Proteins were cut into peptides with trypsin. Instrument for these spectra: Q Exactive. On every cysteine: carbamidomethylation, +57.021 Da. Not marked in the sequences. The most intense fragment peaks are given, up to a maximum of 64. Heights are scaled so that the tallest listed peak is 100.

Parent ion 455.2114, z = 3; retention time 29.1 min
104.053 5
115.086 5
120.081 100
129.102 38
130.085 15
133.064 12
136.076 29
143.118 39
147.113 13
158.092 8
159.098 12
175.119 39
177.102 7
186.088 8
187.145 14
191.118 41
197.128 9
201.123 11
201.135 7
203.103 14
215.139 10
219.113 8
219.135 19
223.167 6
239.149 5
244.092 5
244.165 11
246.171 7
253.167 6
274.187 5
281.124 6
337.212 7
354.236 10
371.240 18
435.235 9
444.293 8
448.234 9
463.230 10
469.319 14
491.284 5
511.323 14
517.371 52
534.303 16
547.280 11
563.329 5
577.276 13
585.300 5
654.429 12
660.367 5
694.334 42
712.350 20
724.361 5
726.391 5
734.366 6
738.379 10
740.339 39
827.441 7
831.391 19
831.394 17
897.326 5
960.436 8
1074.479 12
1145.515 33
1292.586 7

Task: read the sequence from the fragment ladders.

Neutral precursor mass: 1362.612 Da, from m/z 455.2114 at charge 3+.

The y series goes from the C-terminus, and its starting value is water plus a proton (19.018):
y1 175.119: +156.101 = R
y2 274.187: +99.068 = V
y3 371.240: +97.053 = P
y4 534.303: +163.063 = Y
y5 694.334: +160.031 = C(+57.02)
y6 831.394: +137.060 = H
y7 960.436: +129.042 = E
y8 1074.479: +114.043 = N
y9 1145.515: +71.036 = A
y10 1292.586: +147.071 = F
The whole peptide (MH+) lies 71.03 above the last y ion, matching A

The sequence assigned to this spectrum is AFANEHCYPVR, and its computed mass is 1362.614 Da.

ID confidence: very high, 99%
Fragment matches:
120.081 imm. F
136.076 imm. Y
158.092 y1-NH3
175.119 y1
191.118 a2
219.113 b2
274.187 y2
371.240 y3
534.303 y4
694.334 y5
831.394 y6
960.436 y7
1074.479 y8
1145.515 y9
1292.586 y10